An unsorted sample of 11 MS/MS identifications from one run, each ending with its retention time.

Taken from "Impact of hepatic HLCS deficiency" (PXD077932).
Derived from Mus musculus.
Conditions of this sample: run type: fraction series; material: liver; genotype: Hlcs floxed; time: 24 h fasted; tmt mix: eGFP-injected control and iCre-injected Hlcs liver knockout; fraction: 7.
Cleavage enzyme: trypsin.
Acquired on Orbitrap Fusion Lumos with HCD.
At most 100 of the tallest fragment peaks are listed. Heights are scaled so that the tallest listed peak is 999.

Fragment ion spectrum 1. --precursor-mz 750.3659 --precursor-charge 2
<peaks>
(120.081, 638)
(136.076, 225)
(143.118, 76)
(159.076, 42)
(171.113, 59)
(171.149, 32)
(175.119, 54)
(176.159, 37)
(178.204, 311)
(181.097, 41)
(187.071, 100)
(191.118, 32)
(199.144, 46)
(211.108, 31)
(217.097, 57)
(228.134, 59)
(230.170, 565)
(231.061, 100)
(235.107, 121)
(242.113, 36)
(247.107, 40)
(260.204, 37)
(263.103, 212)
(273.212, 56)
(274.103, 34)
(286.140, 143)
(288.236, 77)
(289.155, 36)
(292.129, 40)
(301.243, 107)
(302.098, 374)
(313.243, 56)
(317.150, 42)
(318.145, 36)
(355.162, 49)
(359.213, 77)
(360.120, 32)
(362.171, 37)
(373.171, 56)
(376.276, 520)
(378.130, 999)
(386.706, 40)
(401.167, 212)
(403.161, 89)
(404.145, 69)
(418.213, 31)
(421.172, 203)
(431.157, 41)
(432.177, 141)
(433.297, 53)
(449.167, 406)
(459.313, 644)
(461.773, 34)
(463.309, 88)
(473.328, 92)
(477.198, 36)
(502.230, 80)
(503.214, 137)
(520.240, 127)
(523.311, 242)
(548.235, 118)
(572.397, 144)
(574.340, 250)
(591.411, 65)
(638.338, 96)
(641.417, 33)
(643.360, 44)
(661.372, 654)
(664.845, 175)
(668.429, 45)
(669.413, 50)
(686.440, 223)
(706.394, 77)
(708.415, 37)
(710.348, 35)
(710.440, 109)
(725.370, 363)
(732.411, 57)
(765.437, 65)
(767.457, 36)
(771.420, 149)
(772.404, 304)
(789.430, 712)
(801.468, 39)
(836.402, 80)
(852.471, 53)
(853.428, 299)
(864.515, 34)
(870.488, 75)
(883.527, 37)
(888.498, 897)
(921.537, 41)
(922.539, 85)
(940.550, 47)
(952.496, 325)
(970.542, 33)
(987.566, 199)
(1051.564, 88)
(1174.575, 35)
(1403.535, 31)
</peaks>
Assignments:
mz,ion
376.276,y1 +K[TMT6plex]
523.311,y2 +M[Oxidation]
638.338,y3 +D
725.370,y4 +S
853.428,y5 +Q
952.496,y6 +V
1051.564,y7 +V
263.103,b2 +FD
378.130,b3 +D
449.167,b4 +A
548.235,b5 +V
459.313,y2-CH4SO
574.340,y3-CH4SO
661.372,y4-CH4SO
789.430,y5-CH4SO
836.402,y5-NH3
418.213,y5-H2O++
888.498,y6-CH4SO
987.566,y7-CH4SO
360.120,b3-H2O
431.157,b4-H2O
235.107,a2
421.172,a4
520.240,a5
286.140,DAV internal
302.098,DDA internal
401.167,DDAV internal
120.081,imm F
230.170,intact tag
Candidate peptides: {"FDDAVVQSDM[Oxidation]K[TMT6plex]": 0.99}
Recorded at 37.4 min

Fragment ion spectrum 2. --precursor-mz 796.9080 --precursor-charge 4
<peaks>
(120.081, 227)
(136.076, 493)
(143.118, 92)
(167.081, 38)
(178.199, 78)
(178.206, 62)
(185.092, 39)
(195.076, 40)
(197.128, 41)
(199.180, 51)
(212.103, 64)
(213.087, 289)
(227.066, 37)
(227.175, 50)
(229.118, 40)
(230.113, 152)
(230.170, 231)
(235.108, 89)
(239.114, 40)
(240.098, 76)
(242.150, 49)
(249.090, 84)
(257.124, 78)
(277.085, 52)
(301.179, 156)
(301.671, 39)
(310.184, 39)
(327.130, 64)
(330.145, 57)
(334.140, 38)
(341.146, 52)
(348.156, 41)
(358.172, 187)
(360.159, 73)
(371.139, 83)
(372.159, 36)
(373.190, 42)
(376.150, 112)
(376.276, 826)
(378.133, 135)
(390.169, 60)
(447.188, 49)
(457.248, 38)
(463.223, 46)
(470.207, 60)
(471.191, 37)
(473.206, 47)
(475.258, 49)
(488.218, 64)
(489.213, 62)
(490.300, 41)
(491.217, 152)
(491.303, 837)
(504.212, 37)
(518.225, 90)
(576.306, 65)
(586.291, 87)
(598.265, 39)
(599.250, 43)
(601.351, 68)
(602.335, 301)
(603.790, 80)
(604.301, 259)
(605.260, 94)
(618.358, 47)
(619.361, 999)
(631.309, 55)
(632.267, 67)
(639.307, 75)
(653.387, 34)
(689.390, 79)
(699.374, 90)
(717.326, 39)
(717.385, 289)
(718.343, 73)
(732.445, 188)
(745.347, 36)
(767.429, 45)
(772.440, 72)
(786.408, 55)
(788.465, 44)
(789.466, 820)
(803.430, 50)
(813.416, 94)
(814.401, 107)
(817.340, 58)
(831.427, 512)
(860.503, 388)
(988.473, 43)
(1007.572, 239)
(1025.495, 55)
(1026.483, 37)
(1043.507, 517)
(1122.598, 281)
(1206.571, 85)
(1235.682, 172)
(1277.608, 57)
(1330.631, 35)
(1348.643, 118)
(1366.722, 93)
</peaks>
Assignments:
mz,ion
376.276,y1 +K[TMT6plex]
491.303,y2 +D
619.361,y3 +Q
310.184,y3++
732.445,y4 +L
789.466,y5 +G
860.503,y6 +A
1007.572,y7 +F
1122.598,y8 +D
1235.682,y9 +L
1366.722,y10 +M
227.175,b2 +LL
475.258,b4 +TM[Oxidation]
604.301,b5 +E
717.385,b6 +I
831.427,b7 +N
1043.507,b9 +PD
1206.571,b10 +Y
1277.608,b11 +A
1348.643,b12 +A
601.351,y3-H2O
602.335,y3-NH3
301.179,y3-H2O++
301.671,y3-NH3++
772.440,y5-NH3
457.248,b4-H2O
586.291,b5-H2O
653.387,b6-CH4SO
699.374,b6-H2O
767.429,b7-CH4SO
813.416,b7-H2O
814.401,b7-NH3
1025.495,b9-H2O
1026.483,b9-NH3
1330.631,b12-H2O
199.180,a2
576.306,a5
689.390,a6
803.430,a7
185.092,PD-CO internal
212.103,NP internal
213.087,PD internal
229.118,LD internal
230.113,TQ internal
235.108,YA internal
242.150,LQ internal
249.090,TM[Oxidation] internal
257.124,QQ internal
277.085,M[Oxidation]E internal
327.130,NPD internal
334.140,DFA internal
358.172,TQQ internal
360.159,MLD internal
372.159,M[Oxidation]EI-H2O internal
373.190,QML internal
376.150,PDY internal
378.133,TM[Oxidation]E internal
390.169,M[Oxidation]EI internal
447.188,PDYA internal
488.218,QMLD internal
489.213,TQQM internal
491.217,LTM[Oxidation]E internal
504.212,M[Oxidation]EIN internal
518.225,PDYAA internal
631.309,PDYAAI internal
120.081,imm F
136.076,imm Y
230.170,intact tag
Candidate peptides: {"LLTM[Oxidation]EINPDYAAITQQMLDFAGLQDK[TMT6plex]": 0.99}
Recorded at 80.6 min

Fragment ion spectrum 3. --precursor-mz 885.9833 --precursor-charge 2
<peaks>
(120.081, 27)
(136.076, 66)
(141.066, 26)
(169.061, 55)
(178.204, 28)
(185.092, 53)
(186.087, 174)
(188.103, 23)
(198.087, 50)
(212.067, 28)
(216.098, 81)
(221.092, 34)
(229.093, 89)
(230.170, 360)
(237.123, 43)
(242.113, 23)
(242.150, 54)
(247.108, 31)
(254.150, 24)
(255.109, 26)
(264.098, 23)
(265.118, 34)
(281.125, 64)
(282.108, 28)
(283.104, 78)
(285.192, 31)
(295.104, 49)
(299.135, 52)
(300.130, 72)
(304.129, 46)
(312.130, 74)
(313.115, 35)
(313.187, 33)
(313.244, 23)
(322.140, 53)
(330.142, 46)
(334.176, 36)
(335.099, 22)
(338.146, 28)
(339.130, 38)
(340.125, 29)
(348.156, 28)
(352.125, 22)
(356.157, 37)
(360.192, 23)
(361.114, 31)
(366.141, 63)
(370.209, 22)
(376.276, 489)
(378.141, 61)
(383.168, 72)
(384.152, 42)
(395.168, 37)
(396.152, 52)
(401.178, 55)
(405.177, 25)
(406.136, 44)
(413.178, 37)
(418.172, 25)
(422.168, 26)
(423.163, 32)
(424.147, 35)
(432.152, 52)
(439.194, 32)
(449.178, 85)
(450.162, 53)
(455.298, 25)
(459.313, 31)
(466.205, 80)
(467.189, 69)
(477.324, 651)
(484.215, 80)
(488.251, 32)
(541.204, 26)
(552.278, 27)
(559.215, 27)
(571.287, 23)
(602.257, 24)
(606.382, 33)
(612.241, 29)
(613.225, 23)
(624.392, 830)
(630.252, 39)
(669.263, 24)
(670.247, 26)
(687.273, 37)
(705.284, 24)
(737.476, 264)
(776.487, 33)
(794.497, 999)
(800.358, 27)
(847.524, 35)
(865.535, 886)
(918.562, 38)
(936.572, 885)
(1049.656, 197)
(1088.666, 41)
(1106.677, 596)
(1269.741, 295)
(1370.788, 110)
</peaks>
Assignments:
mz,ion
376.276,y1 +K[TMT6plex]
477.324,y2 +T
624.392,y3 +F
737.476,y4 +L
794.497,y5 +G
865.535,y6 +A
936.572,y7 +A
1049.656,y8 +L
1106.677,y9 +G
1269.741,y10 +Y
1370.788,y11 +T
186.087,b2 +AN
300.130,b3 +N
401.178,b4 +T
459.313,y2-H2O
606.382,y3-H2O
776.487,y5-H2O
847.524,y6-H2O
918.562,y7-H2O
1088.666,y9-H2O
169.061,b2-NH3
283.104,b3-NH3
383.168,b4-H2O
384.152,b4-NH3
484.215,b5-H2O
705.284,b7-NH3
188.103,NT-CO internal
198.087,NT-H2O internal
216.098,NT internal
221.092,YG internal
229.093,NN internal
237.123,TY-CO internal
242.150,GLA internal
247.108,TY-H2O internal
265.118,TY internal
304.129,TYG-H2O internal
312.130,NNT-H2O internal
313.187,GLAA internal
322.140,TYG internal
330.142,NNT internal
334.176,YGL internal
120.081,imm F
136.076,imm Y
230.170,intact tag
Candidate peptides: {"ANNTTYGLAAGLFTK[TMT6plex]": 0.99}
Recorded at 64.0 min

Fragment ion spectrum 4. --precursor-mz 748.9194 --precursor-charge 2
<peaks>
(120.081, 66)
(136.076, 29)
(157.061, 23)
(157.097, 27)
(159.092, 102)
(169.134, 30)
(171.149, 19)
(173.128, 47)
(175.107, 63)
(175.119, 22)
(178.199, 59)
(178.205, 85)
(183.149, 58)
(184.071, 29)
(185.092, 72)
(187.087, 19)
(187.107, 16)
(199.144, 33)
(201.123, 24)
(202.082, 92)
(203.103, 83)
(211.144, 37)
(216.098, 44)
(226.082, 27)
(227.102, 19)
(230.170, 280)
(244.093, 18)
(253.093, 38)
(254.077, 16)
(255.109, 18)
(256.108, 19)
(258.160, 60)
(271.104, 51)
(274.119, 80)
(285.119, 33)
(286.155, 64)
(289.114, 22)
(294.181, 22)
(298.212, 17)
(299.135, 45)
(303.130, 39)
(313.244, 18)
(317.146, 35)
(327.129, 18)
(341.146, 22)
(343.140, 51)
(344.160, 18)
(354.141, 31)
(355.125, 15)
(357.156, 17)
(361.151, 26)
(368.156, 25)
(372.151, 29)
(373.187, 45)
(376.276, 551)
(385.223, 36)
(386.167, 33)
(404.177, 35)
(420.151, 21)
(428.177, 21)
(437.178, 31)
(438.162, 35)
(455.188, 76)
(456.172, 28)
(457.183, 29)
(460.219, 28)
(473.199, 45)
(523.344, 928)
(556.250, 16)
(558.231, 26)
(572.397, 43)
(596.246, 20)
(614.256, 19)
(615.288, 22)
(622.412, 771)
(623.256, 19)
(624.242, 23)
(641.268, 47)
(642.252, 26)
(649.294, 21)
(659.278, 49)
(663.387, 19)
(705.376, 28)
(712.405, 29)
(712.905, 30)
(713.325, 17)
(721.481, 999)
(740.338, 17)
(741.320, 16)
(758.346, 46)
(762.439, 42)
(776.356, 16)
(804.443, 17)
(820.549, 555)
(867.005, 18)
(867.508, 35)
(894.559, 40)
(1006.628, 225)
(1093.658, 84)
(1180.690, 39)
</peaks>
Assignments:
mz,ion
376.276,y1 +K[TMT6plex]
523.344,y2 +F
622.412,y3 +V
721.481,y4 +V
820.549,y5 +V
1006.628,y6 +W
1093.658,y7 +S
1180.690,y8 +S
203.103,b2 +TT
317.146,b3 +N
404.177,b4 +S
776.356,b7 +SWV
185.092,b2-H2O
299.135,b3-H2O
386.167,b4-H2O
473.199,b5-H2O
659.278,b6-H2O
758.346,b7-H2O
175.107,a2
171.149,VV-CO internal
184.071,NS-H2O internal
199.144,VV internal
202.082,NS internal
216.098,TN internal
256.108,SW-H2O internal
258.160,WV-CO internal
271.104,NSS-H2O internal
274.119,SW internal
285.119,TNS-H2O internal
286.155,WV internal
289.114,NSS internal
298.212,VVV internal
303.130,TNS internal
343.140,SSW-H2O internal
361.151,SSW internal
373.187,SWV internal
385.223,WVV internal
460.219,SSWV internal
120.081,imm F
159.092,imm W
230.170,intact tag
Candidate peptides: {"TTNSSWVVVFK[TMT6plex]": 0.99}
Recorded at 63.6 min

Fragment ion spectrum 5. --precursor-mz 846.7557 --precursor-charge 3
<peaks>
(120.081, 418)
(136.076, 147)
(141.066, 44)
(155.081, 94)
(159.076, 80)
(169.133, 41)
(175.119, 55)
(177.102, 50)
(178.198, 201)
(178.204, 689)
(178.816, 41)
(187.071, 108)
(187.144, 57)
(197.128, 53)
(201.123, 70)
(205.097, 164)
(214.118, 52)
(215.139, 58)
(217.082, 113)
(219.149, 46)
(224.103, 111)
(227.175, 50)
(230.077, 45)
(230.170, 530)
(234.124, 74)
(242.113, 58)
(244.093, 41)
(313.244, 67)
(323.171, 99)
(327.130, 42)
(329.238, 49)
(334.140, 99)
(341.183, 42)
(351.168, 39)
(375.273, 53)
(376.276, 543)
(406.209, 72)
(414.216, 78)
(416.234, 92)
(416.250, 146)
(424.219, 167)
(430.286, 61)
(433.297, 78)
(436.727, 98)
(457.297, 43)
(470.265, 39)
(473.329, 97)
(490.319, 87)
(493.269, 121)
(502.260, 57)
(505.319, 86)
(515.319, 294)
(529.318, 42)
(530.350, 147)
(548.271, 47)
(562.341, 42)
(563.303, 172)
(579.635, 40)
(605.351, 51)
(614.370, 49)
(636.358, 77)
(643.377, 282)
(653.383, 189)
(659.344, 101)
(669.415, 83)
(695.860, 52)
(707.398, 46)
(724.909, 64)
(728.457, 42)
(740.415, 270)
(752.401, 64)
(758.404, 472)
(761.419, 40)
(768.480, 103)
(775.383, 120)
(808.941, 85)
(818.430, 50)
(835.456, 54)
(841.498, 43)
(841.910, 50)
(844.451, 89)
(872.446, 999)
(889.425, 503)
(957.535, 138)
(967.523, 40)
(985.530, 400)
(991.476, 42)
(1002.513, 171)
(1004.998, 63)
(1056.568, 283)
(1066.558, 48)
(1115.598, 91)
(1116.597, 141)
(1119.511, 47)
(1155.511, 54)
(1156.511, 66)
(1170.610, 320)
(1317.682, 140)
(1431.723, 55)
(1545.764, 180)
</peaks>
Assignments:
mz,ion
416.250,b1 +[TMT6plex]-W
515.319,b2 +V
643.377,b3 +Q
758.404,b4 +D
872.446,b5 +N
985.530,b6 +I
1056.568,b7 +A
1170.610,b8 +N
1317.682,b9 +F
1431.723,b11 +GG
1545.764,b12 +N
217.082,y2-H2O
967.523,b6-H2O
844.451,a5
957.535,a6
224.103,PGS-H2O internal
242.113,PGS internal
334.140,FGE internal
341.183,PGSV internal
120.081,imm F
230.170,intact tag
Candidate peptides: {"[TMT6plex]-WVQDNIANFGGNPGSVTIFGES": 0.99}
Recorded at 75.4 min

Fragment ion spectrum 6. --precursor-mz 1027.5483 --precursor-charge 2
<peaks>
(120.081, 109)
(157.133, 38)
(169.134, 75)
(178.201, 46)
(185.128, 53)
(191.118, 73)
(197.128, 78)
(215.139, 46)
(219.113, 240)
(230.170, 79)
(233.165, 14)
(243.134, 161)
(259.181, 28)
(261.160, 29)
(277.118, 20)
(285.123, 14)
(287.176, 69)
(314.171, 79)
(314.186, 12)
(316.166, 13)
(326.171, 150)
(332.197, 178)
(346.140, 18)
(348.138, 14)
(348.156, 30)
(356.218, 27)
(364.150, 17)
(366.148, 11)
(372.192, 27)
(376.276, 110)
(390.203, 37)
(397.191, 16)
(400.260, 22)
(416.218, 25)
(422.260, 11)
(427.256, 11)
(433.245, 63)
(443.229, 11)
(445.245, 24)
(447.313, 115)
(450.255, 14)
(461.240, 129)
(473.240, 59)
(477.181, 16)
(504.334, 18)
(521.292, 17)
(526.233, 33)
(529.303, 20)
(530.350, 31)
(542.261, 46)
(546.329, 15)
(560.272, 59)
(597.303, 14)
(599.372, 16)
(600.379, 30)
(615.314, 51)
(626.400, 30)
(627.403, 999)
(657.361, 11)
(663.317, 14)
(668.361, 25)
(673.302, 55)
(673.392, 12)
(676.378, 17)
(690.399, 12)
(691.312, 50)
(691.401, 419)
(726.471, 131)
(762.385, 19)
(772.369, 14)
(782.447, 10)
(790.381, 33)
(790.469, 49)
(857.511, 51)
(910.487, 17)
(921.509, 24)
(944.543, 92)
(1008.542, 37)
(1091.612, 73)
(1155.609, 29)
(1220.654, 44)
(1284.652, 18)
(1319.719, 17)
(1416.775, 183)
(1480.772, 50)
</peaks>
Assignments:
mz,ion
376.276,y1 +K[TMT6plex]
447.313,y2 +A
691.401,y4 +PM[Oxidation]
790.469,y5 +V
921.509,y6 +M
1008.542,y7 +S
1155.609,y8 +F
1284.652,y9 +E
1480.772,y11 +PV
219.113,b2 +FA
332.197,b3 +L
461.240,b4 +E
530.350,y3-CH4SO
627.403,y4-CH4SO
673.392,y4-H2O
726.471,y5-CH4SO
857.511,y6-CH4SO
944.543,y7-CH4SO
1091.612,y8-CH4SO
1220.654,y9-CH4SO
1319.719,y10-CH4SO
1416.775,y11-CH4SO
314.186,b3-H2O
443.229,b4-H2O
191.118,a2
433.245,a4
314.171,ALE internal
326.171,PVE internal
346.140,EFS-H2O internal
348.138,FSM-H2O internal
356.218,LEI internal
364.150,EFS internal
366.148,FSM internal
427.256,ALEI internal
473.240,PVEF internal
560.272,PVEFS internal
691.312,PVEFSM internal
120.081,imm F
230.170,intact tag
Candidate peptides: {"FALEIPVEFSMVPM[Oxidation]AK[TMT6plex]": 0.95}
Recorded at 74.0 min

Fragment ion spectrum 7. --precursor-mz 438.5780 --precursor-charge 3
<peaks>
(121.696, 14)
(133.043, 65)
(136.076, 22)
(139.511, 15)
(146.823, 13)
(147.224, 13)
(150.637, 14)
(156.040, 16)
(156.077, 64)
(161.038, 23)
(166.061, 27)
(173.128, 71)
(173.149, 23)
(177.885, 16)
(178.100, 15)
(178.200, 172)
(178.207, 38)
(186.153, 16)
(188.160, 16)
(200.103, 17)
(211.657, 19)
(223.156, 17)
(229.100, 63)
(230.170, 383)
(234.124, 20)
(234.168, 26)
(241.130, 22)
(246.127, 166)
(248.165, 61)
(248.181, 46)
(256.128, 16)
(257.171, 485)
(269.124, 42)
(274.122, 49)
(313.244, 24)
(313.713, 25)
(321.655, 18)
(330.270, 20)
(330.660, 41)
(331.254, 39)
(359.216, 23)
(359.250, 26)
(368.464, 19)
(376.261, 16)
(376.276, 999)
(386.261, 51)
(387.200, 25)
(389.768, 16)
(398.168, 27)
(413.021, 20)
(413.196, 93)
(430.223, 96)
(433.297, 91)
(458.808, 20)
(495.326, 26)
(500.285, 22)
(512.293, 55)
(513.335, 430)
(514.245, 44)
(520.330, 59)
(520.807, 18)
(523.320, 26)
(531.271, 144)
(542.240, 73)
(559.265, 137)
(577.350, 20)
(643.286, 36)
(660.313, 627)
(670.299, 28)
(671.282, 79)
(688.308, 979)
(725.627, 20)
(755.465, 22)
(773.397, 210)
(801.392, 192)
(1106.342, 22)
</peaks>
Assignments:
mz,ion
376.276,y1 +K[TMT6plex]
513.335,y2 +H
257.171,y2++
313.713,y3++ +I
755.465,y4 +E
520.807,y6++ +RE
577.350,y7++ +L
274.122,b2 +C[Carbamidomethyl]L
430.223,b3 +R
559.265,b4 +E
688.308,b5 +E
801.392,b6 +I
359.250,y1-NH3
495.326,y2-H2O
512.293,y6-NH3++
413.196,b3-NH3
542.240,b4-NH3
670.299,b5-H2O
671.282,b5-NH3
133.043,a1
246.127,a2
531.271,a4
660.313,a5
773.397,a6
230.170,intact tag
Candidate peptides: {"C[Carbamidomethyl]LREEIHK[TMT6plex]": 0.99}
Recorded at 25.5 min

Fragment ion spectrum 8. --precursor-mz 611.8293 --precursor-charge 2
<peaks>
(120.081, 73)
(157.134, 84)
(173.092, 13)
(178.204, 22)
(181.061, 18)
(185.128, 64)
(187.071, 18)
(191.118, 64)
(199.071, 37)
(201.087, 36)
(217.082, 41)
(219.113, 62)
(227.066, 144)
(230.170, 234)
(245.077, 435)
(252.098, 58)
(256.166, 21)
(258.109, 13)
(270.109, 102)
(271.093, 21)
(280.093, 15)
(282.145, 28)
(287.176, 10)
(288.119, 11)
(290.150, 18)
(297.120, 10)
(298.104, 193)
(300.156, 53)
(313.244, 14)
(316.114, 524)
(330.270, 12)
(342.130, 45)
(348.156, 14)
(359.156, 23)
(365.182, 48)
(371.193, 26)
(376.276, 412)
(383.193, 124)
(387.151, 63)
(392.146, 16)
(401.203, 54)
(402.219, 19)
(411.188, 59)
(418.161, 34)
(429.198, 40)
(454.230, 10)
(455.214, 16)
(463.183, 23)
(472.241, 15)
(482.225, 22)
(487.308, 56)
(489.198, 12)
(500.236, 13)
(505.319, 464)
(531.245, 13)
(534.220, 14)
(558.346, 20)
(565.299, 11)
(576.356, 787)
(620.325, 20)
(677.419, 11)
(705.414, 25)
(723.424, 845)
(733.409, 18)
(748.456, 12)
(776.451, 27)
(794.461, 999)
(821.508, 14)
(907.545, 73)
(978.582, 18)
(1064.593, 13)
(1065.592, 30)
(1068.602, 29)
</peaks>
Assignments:
mz,ion
376.276,y1 +K[TMT6plex]
505.319,y2 +E
576.356,y3 +A
723.424,y4 +F
794.461,y5 +A
907.545,y6 +I
978.582,y7 +A
245.077,b2 +ED
316.114,b3 +A
429.198,b4 +I
500.236,b5 +A
487.308,y2-H2O
558.346,y3-H2O
705.414,y4-H2O
776.451,y5-H2O
227.066,b2-H2O
298.104,b3-H2O
411.188,b4-H2O
482.225,b5-H2O
217.082,a2
288.119,a3
401.203,a4
472.241,a5
157.134,AI-CO internal
173.092,AE-CO internal
185.128,AI internal
187.071,DA internal
191.118,AF-CO internal
201.087,AE internal
219.113,AF internal
256.166,AIA internal
290.150,AFA internal
300.156,DAI internal
348.156,FAE internal
371.193,DAIA internal
120.081,imm F
230.170,intact tag
Candidate peptides: {"EDAIAFAEK[TMT6plex]": 0.99}
Recorded at 50.2 min

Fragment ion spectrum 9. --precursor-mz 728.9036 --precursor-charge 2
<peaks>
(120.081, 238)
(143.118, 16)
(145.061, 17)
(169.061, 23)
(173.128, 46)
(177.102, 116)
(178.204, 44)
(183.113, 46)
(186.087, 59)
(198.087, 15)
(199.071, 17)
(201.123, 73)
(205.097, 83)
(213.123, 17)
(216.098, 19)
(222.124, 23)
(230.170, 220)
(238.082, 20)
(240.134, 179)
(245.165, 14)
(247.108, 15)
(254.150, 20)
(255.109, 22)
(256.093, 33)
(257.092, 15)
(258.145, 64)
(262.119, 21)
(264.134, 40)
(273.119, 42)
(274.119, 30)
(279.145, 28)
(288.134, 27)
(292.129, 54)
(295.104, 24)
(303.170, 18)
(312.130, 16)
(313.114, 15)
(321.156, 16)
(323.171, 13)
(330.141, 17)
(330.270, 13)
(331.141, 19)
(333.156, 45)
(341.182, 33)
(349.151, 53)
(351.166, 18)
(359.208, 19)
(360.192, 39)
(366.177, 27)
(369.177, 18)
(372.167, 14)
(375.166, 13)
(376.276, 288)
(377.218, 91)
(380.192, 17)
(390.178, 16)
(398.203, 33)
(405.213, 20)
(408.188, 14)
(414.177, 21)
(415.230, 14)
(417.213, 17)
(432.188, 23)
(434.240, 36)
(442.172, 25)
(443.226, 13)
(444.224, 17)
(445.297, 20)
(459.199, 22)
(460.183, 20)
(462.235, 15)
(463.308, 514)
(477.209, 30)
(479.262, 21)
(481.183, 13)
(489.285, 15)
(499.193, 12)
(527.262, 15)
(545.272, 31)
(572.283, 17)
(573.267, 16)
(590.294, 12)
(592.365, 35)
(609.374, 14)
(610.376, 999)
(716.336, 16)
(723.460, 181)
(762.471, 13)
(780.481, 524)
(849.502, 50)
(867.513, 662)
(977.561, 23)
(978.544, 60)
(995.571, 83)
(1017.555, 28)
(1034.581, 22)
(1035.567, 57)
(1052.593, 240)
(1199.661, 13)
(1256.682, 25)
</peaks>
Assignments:
mz,ion
376.276,y1 +K[TMT6plex]
463.308,y2 +S
610.376,y3 +F
723.460,y4 +I
780.481,y5 +G
867.513,y6 +S
995.571,y7 +Q
1052.593,y8 +G
1199.661,y9 +F
1256.682,y10 +G
201.123,b2 +LS
258.145,b3 +G
405.213,b4 +F
462.235,b5 +G
590.294,b6 +Q
445.297,y2-H2O
592.365,y3-H2O
762.471,y5-H2O
849.502,y6-H2O
977.561,y7-H2O
978.544,y7-NH3
489.285,y7-H2O++
1034.581,y8-H2O
1035.567,y8-NH3
183.113,b2-H2O
240.134,b3-H2O
444.224,b5-H2O
572.283,b6-H2O
573.267,b6-NH3
716.336,b8-H2O
173.128,a2
377.218,a4
434.240,a5
145.061,SG internal
177.102,GF-CO internal
186.087,GQ internal
198.087,QS-H2O internal
205.097,GF internal
216.098,QS internal
255.109,GQS-H2O internal
262.119,GFG internal
273.119,GQS internal
274.119,SGF-H2O internal
292.129,SGF internal
330.141,GQSG internal
333.156,FGQ internal
349.151,SGFG internal
390.178,GFGQ internal
120.081,imm F
230.170,intact tag
Candidate peptides: {"LSGFGQSGIFSK[TMT6plex]": 0.99}
Recorded at 59.2 min

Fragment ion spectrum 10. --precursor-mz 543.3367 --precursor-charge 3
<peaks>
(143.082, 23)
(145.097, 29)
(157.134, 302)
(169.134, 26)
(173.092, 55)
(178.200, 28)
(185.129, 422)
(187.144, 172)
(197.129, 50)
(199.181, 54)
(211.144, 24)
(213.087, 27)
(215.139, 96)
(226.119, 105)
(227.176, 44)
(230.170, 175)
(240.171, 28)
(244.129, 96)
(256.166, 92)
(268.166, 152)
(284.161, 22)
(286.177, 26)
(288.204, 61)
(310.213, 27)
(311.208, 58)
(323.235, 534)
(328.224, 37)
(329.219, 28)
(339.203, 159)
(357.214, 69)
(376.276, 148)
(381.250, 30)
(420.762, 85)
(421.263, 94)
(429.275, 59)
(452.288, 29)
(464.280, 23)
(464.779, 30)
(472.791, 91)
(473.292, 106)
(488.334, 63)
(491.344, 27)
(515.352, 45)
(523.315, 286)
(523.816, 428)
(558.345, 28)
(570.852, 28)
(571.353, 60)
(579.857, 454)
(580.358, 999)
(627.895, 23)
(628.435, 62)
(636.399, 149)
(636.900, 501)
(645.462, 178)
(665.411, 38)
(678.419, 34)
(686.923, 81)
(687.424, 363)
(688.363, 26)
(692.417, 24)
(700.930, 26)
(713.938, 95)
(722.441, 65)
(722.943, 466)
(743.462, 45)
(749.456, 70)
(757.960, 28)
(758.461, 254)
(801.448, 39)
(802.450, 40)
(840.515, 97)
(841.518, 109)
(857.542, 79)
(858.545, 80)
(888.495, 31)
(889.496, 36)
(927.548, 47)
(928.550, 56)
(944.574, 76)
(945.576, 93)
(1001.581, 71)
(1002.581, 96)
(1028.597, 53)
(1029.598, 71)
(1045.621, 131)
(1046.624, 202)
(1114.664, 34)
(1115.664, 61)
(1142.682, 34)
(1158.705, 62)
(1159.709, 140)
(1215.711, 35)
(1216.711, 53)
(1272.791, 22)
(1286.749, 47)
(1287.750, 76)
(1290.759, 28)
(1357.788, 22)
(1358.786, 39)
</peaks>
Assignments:
mz,ion
376.276,y1 +K[TMT6plex]
645.462,y3 +LR
323.235,y3++
857.542,y5 +PD
429.275,y5++
944.574,y6 +S
472.791,y6++
1045.621,y7 +T
523.315,y7++
1158.705,y8 +L
579.857,y8++
636.399,y9++ +I
686.923,y10++ +T
722.441,y11++ +A
757.960,y12++ +A
185.129,b2 +IA
256.166,b3 +A
357.214,b4 +T
515.352,y2-NH3
628.435,y3-NH3
743.462,y4-NH3
840.515,y5-NH3
420.762,y5-NH3++
927.548,y6-NH3
464.280,y6-NH3++
1028.597,y7-NH3
570.852,y8-H2O++
339.203,b4-H2O
452.288,b5-H2O
157.134,a2
329.219,a4
226.119,AAT-H2O internal
244.129,AAT internal
268.166,ATI-H2O internal
286.177,ATI internal
310.213,TIL-H2O internal
328.224,TIL internal
230.170,intact tag
473.292,y6++ isotope
858.545,y5 isotope
Candidate peptides: {"IAATILTSPDLRK[TMT6plex]": 0.99}
Recorded at 52.7 min

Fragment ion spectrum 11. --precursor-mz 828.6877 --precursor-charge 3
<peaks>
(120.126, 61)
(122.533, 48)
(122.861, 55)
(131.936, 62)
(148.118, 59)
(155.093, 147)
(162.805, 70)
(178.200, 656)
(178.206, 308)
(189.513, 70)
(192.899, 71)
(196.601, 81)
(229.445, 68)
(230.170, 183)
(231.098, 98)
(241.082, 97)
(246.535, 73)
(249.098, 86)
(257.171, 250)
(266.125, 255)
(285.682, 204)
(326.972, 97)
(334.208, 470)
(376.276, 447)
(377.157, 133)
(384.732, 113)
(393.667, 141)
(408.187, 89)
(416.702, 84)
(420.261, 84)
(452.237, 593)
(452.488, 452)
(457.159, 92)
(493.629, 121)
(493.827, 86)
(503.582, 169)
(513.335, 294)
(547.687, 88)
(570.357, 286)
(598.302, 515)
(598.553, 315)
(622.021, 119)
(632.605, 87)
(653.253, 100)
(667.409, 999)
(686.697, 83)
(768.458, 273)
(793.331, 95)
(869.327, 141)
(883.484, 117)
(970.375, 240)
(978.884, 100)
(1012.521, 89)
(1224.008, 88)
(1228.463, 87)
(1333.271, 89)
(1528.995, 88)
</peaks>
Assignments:
mz,ion
376.276,y1 +K[TMT6plex]
513.335,y2 +H
257.171,y2++
570.357,y3 +G
285.682,y3++
667.409,y4 +P
334.208,y4++
768.458,y5 +T
384.732,y5++
883.484,y6 +D
1012.521,y7 +E
266.125,b2 +HQ
653.253,b5 +EEE
869.327,b7 +SE
970.375,b8 +T
1228.463,b10 +EE
249.098,b2-NH3
377.157,b3-H2O
231.098,ET internal
230.170,intact tag
Candidate peptides: {"HQEEESETEEDEEDTPGHK[TMT6plex]": 0.99}
Recorded at 18.3 min